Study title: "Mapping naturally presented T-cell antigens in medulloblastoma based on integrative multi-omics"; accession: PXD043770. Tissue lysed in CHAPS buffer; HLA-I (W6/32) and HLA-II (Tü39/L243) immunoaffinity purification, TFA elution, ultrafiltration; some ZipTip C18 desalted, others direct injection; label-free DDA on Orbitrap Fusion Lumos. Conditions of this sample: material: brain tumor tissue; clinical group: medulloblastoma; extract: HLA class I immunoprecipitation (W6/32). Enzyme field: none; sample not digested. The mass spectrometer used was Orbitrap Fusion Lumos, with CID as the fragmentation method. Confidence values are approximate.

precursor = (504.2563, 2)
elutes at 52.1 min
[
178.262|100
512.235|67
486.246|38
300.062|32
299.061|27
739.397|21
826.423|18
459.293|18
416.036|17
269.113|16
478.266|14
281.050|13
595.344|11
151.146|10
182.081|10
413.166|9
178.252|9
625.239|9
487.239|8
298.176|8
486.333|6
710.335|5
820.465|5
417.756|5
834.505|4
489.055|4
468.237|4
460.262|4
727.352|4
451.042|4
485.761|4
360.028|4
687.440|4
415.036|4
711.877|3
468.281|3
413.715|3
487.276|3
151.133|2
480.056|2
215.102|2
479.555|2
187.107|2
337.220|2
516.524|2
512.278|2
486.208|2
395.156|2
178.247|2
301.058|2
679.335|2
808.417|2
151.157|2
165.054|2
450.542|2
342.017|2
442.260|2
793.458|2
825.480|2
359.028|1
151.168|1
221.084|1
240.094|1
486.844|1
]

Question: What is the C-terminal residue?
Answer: Residue: tyrosine (Y).

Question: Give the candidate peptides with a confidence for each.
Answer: SPLPTVGSSY
Match probability: 99%

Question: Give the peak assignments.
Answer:
  512.235 y5
  739.397 b8
  826.423 b9
  269.113 y2
  478.266 b5-H2O
  595.344 b6
  182.081 y1
  413.166 y4
  298.176 b3
  710.335 y7
  395.156 y4-H2O
  808.417 b9-H2O

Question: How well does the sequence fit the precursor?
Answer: The error is +0.9 ppm relative to the theoretical m/z of 504.2558.